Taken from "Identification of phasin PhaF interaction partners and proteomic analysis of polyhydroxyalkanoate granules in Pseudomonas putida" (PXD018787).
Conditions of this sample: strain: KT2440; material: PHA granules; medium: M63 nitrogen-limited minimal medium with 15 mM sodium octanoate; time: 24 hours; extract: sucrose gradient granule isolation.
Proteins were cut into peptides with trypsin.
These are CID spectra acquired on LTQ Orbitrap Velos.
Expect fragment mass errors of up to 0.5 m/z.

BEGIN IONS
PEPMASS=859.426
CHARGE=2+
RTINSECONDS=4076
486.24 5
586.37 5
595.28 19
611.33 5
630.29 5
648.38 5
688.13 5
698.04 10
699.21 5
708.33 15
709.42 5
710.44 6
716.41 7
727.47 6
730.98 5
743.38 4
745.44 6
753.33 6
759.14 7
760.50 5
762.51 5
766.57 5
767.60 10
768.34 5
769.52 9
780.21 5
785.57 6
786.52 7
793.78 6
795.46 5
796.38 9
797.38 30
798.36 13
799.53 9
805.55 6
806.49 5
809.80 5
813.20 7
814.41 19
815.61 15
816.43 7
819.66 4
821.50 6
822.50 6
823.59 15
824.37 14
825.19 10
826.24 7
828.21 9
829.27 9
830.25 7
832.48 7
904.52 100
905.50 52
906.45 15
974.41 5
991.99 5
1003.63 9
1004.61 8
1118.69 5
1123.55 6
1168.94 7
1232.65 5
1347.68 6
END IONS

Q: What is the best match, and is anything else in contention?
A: AIWDNDVPVLSDFAR
Confidence in the match: 0.99
Close rivals: -

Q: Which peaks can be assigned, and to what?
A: 486.24: b4; 595.28: y5; 708.33: y6; 709.42: y6+i; 767.60: y13^2; 796.38: b7-18; 797.38: b7-17; 798.36: b7-17+i; 814.41: b7; 904.52: y8; 905.50: y8+i; 1003.63: y9; 1118.69: y10; 1123.55: b10; 1232.65: y11; 1347.68: y12